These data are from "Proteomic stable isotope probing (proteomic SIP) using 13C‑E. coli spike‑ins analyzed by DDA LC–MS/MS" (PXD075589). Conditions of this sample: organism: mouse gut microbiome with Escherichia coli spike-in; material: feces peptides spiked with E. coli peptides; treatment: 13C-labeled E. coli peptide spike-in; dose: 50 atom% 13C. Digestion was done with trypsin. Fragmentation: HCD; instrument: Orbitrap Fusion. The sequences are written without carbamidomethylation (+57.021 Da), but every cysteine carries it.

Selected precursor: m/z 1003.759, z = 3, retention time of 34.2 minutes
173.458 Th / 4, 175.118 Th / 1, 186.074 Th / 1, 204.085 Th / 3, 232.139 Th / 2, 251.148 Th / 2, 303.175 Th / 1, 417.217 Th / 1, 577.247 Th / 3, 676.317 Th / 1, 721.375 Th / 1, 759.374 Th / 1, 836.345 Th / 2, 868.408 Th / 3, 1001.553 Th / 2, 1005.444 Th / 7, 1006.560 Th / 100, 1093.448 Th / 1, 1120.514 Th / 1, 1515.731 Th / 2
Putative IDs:
- LHGHLYM[Oxidation]PGQEFTNDCEQCVCNAGR: 90%
PTMs: oxidation on M7
Formula: C123H185N39O42S4
Monoisotopic mass: 3008.2422 Da
Order not fixed by the main ion series: L1-H2, G3-Y6, P8-C16, E17-Q18
Assigned peaks:
173.458 Th / 4 ?, 175.118 Th / 1 y1, 186.074 Th / 1 ?, 204.085 Th / 3 ?, 232.139 Th / 2 y2, 251.148 Th / 2 b2, 303.175 Th / 1 y3, 417.217 Th / 1 y4, 577.247 Th / 3 y5, 676.317 Th / 1 y6, 721.375 Th / 1 b6, 759.374 Th / 1 ?, 836.345 Th / 2 y7, 868.408 Th / 3 b7, 1001.553 Th / 2 ?, 1005.444 Th / 7 ?, 1006.560 Th / 100 ?, 1093.448 Th / 1 y9, 1120.514 Th / 1 ?, 1515.731 Th / 2 ?